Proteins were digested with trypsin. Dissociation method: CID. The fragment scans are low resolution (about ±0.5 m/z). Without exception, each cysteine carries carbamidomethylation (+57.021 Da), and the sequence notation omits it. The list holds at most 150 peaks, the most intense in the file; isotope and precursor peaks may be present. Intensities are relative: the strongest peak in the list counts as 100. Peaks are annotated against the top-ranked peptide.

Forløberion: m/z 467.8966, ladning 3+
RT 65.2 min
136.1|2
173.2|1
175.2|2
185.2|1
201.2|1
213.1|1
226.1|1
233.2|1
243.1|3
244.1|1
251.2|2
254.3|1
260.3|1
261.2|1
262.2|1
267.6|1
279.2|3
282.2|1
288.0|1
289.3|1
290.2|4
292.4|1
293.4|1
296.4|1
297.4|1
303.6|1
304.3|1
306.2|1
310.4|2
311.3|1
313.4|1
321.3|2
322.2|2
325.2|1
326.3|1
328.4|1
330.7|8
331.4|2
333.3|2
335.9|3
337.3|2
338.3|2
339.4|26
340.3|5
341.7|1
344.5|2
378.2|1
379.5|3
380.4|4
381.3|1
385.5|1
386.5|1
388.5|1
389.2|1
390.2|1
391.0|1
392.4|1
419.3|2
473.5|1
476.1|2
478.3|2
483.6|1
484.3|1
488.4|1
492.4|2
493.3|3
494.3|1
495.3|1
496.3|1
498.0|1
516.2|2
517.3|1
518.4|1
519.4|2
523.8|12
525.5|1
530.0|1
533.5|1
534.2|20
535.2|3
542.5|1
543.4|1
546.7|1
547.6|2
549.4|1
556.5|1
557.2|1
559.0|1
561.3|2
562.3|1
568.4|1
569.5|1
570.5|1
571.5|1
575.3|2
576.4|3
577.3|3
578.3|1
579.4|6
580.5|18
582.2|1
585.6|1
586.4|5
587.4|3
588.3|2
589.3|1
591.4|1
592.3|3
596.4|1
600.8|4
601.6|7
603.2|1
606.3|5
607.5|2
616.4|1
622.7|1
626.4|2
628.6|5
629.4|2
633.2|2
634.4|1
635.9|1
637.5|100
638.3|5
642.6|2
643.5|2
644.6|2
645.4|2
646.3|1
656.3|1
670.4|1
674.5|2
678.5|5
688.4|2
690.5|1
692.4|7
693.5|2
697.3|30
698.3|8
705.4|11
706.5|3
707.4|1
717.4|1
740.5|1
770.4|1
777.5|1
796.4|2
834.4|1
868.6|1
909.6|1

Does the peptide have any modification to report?
No modification to report.

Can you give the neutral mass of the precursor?
1400.668 Da, found by subtracting 1.00728 from the m/z and multiplying the difference by 3.

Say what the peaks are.
243.1	b3
290.2	y2
493.3	b5
494.3	b5 M+1
523.8	y8^2
534.2	y4
535.2	y4 M+1
580.5	y9^2
606.3	b6
607.5	b6 M+1
637.5	y10^2
697.3	y5
698.3	y5 M+1
705.4	b7
706.5	b7 M+1

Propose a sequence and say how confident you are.
GANIHIVYDEDR - almost certain, 99%

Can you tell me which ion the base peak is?
Peak m/z 637.5 -> y10^2: the last 10 residues (NIHIVYDEDR), charge 2+.

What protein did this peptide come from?
Thiol:disulfide interchange protein (B9G79_04535, A0A1Z3N608, Bdellovibrio bacteriovorus), residues 127 to 138.

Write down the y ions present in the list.
y2, y4, y5, y8, y9 and y10.

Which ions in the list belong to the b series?
b3, b5, b6 and b7.